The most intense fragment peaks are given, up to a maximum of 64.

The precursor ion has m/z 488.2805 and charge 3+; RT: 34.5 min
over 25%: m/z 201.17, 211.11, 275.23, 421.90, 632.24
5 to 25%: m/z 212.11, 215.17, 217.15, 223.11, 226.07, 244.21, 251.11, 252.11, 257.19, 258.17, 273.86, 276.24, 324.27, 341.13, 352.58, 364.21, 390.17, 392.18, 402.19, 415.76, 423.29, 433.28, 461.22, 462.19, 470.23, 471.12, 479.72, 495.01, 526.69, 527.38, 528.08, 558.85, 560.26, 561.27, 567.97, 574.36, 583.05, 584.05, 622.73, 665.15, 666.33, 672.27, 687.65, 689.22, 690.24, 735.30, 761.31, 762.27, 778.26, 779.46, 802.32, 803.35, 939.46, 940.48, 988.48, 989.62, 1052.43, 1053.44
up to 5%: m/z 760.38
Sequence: AEPILHIEGLDKK, confident, 99%
Monoisotopic mass: 1461.8191 Da
Precursor error: +0.4 ppm
Matched intensity: 50%
Cleavages seen: 8 of 12
From protein: Uncharacterized ABC transporter ATP-binding protein YdbJ (ydbJ, P96605)
Residues: 2-14
Residues the ladder does not order: A1-E2, P3-I4, G9-L10
Explained peaks:
* 201.17 = b(2)
* 257.19 = y(2)-H2O
* 258.17 = y(2)-NH3
* 275.23 = y(2)
* 390.17 = y(3)
* 421.90 = y(11)+++
* 461.22 = y(8)-H2O++
* 470.23 = y(8)++
* 526.69 = y(9)++
* 560.26 = y(5)
* 561.27 = y(5) iso1
* 574.36 = y(10)-H2O++
* 632.24 = y(11)++
* 672.27 = y(6)-NH3
* 689.22 = y(6)
* 802.32 = y(7)
* 939.46 = y(8)
* 940.48 = y(8) iso1
* 1052.43 = y(9)

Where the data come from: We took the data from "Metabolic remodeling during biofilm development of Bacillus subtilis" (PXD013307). Source organism: Bacillus subtilis subsp. subtilis NCIB 3610 = ATCC 6051 = DSM 10. Sample details: strain: NCIB 3610; material: pellicle biofilm cells; time: 28 h. Digestion protease: trypsin. Fragmentation was carried out by HCD. Fragment tolerance: 0.5 m/z.